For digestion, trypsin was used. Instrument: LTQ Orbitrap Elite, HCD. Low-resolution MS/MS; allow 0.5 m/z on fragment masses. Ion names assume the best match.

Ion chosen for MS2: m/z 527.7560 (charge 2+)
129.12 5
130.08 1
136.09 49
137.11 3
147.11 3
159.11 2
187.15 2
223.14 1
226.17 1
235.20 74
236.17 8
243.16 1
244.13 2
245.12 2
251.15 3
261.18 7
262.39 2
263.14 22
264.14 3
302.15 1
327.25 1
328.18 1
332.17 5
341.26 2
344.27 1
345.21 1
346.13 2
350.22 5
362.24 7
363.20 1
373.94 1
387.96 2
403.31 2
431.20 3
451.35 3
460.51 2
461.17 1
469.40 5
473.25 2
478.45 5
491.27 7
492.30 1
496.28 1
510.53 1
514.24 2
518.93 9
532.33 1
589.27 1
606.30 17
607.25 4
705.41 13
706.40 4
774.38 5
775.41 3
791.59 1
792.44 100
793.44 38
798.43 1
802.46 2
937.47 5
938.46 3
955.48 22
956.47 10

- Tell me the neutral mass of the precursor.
  (m/z − 1.00728) × 2 = 1053.497 Da.

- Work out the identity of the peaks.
    147.11 y1
  261.18 y2
  362.24 y3
  491.27 y4
  606.30 y5
  705.41 y6
  792.44 y7
  955.48 y8
  478.45 y8(2+)
  263.14 b2
  350.22 b3
  129.12 y1-H2O
  473.25 y4-H2O
  774.38 y7-H2O
  937.47 y8-H2O
  332.17 b3-H2O
  431.20 b4-H2O
  235.20 a2
  518.93 precursor-H2O(2+)
  136.09 Y immonium
  363.20 y3 13C
  492.30 y4 13C
  607.25 y5 13C
  706.40 y6 13C
  793.44 y7 13C
  956.47 y8 13C

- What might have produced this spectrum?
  {"VYSVDETNK": "high"}

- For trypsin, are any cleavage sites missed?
  No site was missed.